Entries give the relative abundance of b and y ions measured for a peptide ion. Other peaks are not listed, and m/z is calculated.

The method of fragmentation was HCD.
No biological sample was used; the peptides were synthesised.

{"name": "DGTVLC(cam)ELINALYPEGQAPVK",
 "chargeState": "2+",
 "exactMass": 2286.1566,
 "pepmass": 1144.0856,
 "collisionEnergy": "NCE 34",
 "peaks": [[147.11, 0.108, "y1"], [274.10, 0.208, "b3"], [343.23, 0.403, "y3"], [373.17, 0.100, "b4"], [414.27, 0.245, "y4"], [486.26, 0.086, "b5"], [599.35, 0.307, "y6"], [646.29, 0.111, "b6"], [728.39, 0.049, "y7"], [775.33, 0.079, "b7"], [825.45, 1.000, "y8"], [888.41, 0.064, "b8"], [988.51, 0.358, "y9"], [1001.50, 0.034, "b9"], [1101.59, 0.128, "y10"], [1172.63, 0.103, "y11"], [1186.58, 0.080, "b11"], [1286.67, 0.155, "y12"], [1399.76, 0.092, "y13"], [1512.84, 0.061, "y14"]]}

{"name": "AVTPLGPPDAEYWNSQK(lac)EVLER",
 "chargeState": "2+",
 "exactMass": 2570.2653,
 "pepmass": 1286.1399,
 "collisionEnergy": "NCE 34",
 "peaks": [[171.11, 0.239, "b2"], [175.12, 0.317, "y1"], [272.16, 0.192, "b3"], [304.16, 0.122, "y2"], [369.21, 0.101, "b4"], [417.25, 0.208, "y3"], [516.31, 0.200, "y4"], [645.36, 0.120, "y5"], [845.47, 0.185, "y6"], [973.53, 0.119, "y7"], [1016.98, 1.000, "y16^2"], [1045.49, 0.070, "y17^2"], [1060.56, 0.421, "y8"], [1150.56, 0.141, "y19^2"], [1174.61, 0.436, "y9"], [1360.69, 0.516, "y10"], [1523.75, 0.346, "y11"], [1652.79, 0.151, "y12"], [1723.83, 0.138, "y13"], [1838.86, 0.070, "y14"], [1935.91, 0.222, "y15"]]}

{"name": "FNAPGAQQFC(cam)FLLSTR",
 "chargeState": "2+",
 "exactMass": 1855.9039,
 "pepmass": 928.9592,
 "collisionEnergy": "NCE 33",
 "peaks": [[175.12, 0.229, "y1"], [262.12, 0.962, "b2"], [276.17, 0.121, "y2"], [333.16, 0.176, "b3"], [363.20, 0.615, "y3"], [476.28, 0.416, "y4"], [487.23, 0.032, "b5"], [558.27, 0.061, "b6"], [589.37, 0.267, "y5"], [650.33, 0.011, "y10^2"], [686.33, 0.037, "b7"], [736.44, 0.288, "y6"], [762.89, 1.000, "y13^2"], [798.40, 0.150, "y14^2"], [814.38, 0.015, "b8"], [896.47, 0.675, "y7"], [1043.53, 0.896, "y8"], [1171.59, 0.898, "y9"], [1299.65, 0.541, "y10"], [1370.69, 0.215, "y11"], [1427.71, 0.424, "y12"], [1524.76, 0.784, "y13"], [1595.80, 0.074, "y14"]]}

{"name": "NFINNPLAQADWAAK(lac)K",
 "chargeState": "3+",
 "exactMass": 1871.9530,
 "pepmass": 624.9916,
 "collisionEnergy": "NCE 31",
 "peaks": [[147.11, 0.394, "y1"], [262.12, 0.447, "b2"], [338.19, 0.093, "y5^2"], [347.23, 0.530, "y2"], [375.20, 0.325, "b3"], [395.71, 0.018, "y6^2"], [418.27, 0.582, "y3"], [489.25, 0.150, "b4"], [489.30, 0.616, "y4"], [495.26, 0.015, "y8^2"], [530.77, 0.005, "y9^2"], [587.32, 0.025, "y10^2"], [603.29, 1.000, "b5"], [635.84, 0.081, "y11^2"], [675.38, 0.414, "y5"], [692.86, 0.008, "y12^2"], [700.34, 0.305, "b6"], [790.41, 0.481, "y6"], [806.43, 0.100, "y14^2"], [813.43, 0.099, "b7"], [861.45, 0.800, "y7"], [884.46, 0.065, "b8"], [989.51, 0.386, "y8"], [1012.52, 0.017, "b9"], [1060.54, 0.757, "y9"], [1083.56, 0.011, "b10"], [1173.63, 0.051, "y10"], [1198.59, 0.026, "b11"], [1270.68, 0.075, "y11"], [1384.72, 0.008, "y12"], [1498.76, 0.005, "y13"]]}

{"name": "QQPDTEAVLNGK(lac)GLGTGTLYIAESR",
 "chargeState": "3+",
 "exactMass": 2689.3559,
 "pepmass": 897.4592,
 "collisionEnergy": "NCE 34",
 "peaks": [[175.12, 0.344, "y1"], [257.12, 0.186, "b2"], [262.15, 0.229, "y2"], [391.19, 0.092, "y3"], [462.23, 0.382, "y4"], [469.20, 0.031, "b4"], [570.25, 0.040, "b5"], [575.31, 0.241, "y5"], [699.29, 0.056, "b6"], [738.38, 0.367, "y6"], [770.33, 0.088, "b7"], [851.46, 0.191, "y7"], [869.40, 0.169, "b8"], [952.51, 0.134, "y8"], [982.48, 0.092, "b9"], [1009.53, 0.634, "y9"], [1096.53, 0.059, "b10"], [1110.58, 0.233, "y10"], [1111.59, 0.178, "y21^2"], [1150.59, 0.133, "b22^2"], [1153.55, 0.158, "b11"], [1167.60, 1.000, "y11"], [1280.68, 0.165, "y12"], [1337.71, 0.602, "y13"], [1410.69, 0.052, "b13"], [1594.84, 0.083, "y15"]]}

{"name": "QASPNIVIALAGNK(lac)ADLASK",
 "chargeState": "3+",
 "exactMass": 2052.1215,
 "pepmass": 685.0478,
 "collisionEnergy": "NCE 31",
 "peaks": [[147.11, 0.317, "y1"], [200.10, 0.259, "b2"], [234.14, 0.420, "y2"], [287.14, 0.094, "b3"], [305.18, 0.253, "y3"], [402.73, 0.041, "y7^2"], [418.27, 0.232, "y4"], [488.26, 0.041, "y9^2"], [498.23, 0.201, "b5"], [523.78, 0.036, "y10^2"], [533.29, 0.204, "y5"], [580.32, 0.042, "y11^2"], [604.33, 0.482, "y6"], [611.31, 0.526, "b6"], [615.84, 0.013, "y12^2"], [710.38, 1.000, "b7"], [725.41, 0.024, "b14^2"], [804.45, 0.328, "y7"], [823.47, 0.118, "b8"], [894.50, 0.209, "b9"], [910.50, 0.037, "b18^2"], [918.49, 0.147, "y8"], [975.51, 0.911, "y9"], [1007.59, 0.083, "b10"], [1046.55, 0.625, "y10"], [1078.63, 0.153, "b11"], [1159.63, 0.186, "y11"], [1230.67, 0.160, "y12"], [1343.75, 0.026, "y13"]]}

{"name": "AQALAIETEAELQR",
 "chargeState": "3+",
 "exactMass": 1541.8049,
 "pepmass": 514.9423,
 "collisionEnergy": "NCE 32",
 "peaks": [[175.12, 0.719, "y1"], [200.10, 0.574, "b2"], [208.63, 0.028, "y3^2"], [271.14, 0.285, "b3"], [273.16, 0.019, "y4^2"], [303.18, 0.312, "y2"], [308.67, 0.058, "y5^2"], [373.20, 0.018, "y6^2"], [384.22, 0.160, "b4"], [416.26, 0.419, "y3"], [423.72, 0.051, "y7^2"], [455.26, 0.268, "b5"], [545.30, 0.422, "y4"], [568.35, 0.178, "b6"], [580.30, 0.062, "y10^2"], [616.34, 1.000, "y5"], [697.39, 0.056, "b7"], [745.38, 0.387, "y6"], [798.44, 0.003, "b8"], [846.43, 0.509, "y7"], [927.48, 0.008, "b9"], [975.47, 0.146, "y8"], [998.52, 0.010, "b10"], [1088.56, 0.028, "y9"]]}

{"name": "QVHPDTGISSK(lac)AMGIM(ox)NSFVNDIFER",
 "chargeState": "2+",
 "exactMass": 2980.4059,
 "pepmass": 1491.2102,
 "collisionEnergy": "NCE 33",
 "peaks": [[175.12, 0.597, "y1"], [304.16, 0.123, "y2"], [451.23, 0.444, "y3"], [462.25, 0.044, "b4"], [564.31, 1.000, "y4"], [679.34, 0.215, "y5"], [793.38, 0.461, "y6"], [892.45, 0.299, "y7"], [1022.49, 0.061, "b10"], [1039.52, 0.252, "y8"], [1126.55, 0.244, "y9"], [1240.60, 0.224, "y10"], [1387.63, 0.102, "y11"], [1424.68, 0.065, "b13"], [1427.18, 0.930, "y25^2"], [1557.74, 0.077, "y13"]]}

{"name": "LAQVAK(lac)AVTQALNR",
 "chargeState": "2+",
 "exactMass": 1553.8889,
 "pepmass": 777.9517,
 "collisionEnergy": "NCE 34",
 "peaks": [[175.12, 0.306, "y1"], [185.13, 0.171, "b2"], [289.16, 0.120, "y2"], [313.19, 0.563, "b3"], [402.25, 0.095, "y3"], [412.26, 0.120, "b4"], [473.28, 0.090, "y4"], [483.29, 0.102, "b5"], [601.34, 0.091, "y5"], [683.41, 0.049, "b6"], [702.39, 0.453, "y6"], [801.46, 0.454, "y7"], [872.49, 0.930, "y8"], [1072.61, 0.634, "y9"], [1143.65, 1.000, "y10"], [1242.72, 0.469, "y11"], [1370.78, 0.049, "y12"]]}

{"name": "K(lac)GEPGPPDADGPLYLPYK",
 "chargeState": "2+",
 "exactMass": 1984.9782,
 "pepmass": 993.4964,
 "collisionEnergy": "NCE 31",
 "peaks": [[147.11, 0.195, "y1"], [258.14, 0.385, "b2"], [310.18, 0.132, "y2"], [387.19, 0.751, "b3"], [407.23, 1.000, "y3"], [461.22, 0.021, "b9^2"], [484.24, 0.056, "b4"], [520.31, 0.282, "y4"], [533.28, 0.007, "y9^2"], [541.26, 0.141, "b5"], [626.32, 0.043, "y11^2"], [638.31, 0.035, "b6"], [652.31, 0.031, "b13^2"], [674.84, 0.051, "y12^2"], [683.38, 0.074, "y5"], [723.37, 0.774, "y13^2"], [751.88, 0.047, "y14^2"], [790.39, 0.003, "b15^2"], [796.46, 0.007, "y6"], [800.41, 0.514, "y15^2"], [838.91, 0.007, "b16^2"], [850.39, 0.028, "b8"], [864.93, 0.012, "y16^2"], [893.44, 0.006, "y17^2"], [893.51, 0.055, "y7"], [920.44, 0.026, "b17^2"], [921.43, 0.003, "b9"], [950.53, 0.285, "y8"], [1036.46, 0.019, "b10"], [1065.56, 0.086, "y9"], [1093.48, 0.030, "b11"], [1136.60, 0.150, "y10"], [1190.53, 0.002, "b12"], [1251.63, 0.048, "y11"], [1303.62, 0.008, "b13"], [1348.68, 0.140, "y12"], [1445.73, 0.149, "y13"], [1466.68, 0.017, "b14"], [1502.75, 0.070, "y14"], [1579.76, 0.029, "b15"], [1599.81, 0.100, "y15"], [1785.87, 0.008, "y17"]]}

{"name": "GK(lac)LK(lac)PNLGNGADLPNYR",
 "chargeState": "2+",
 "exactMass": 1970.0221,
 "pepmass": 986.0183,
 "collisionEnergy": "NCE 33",
 "peaks": [[175.12, 0.109, "y1"], [258.14, 1.000, "b2"], [338.18, 0.038, "y2"], [371.23, 0.546, "b3"], [452.23, 0.026, "y3"], [549.28, 0.395, "y4"], [571.34, 0.104, "b4"], [662.36, 0.531, "y5"], [700.85, 0.026, "y13^2"], [777.39, 0.054, "y6"], [848.43, 0.036, "y7"], [857.45, 0.052, "y15^2"], [905.45, 0.079, "y8"], [1019.49, 0.077, "y9"], [1076.51, 0.229, "y10"], [1189.60, 0.081, "y11"], [1303.64, 0.034, "y12"], [1400.69, 0.711, "y13"], [1600.81, 0.026, "y14"], [1713.89, 0.062, "y15"]]}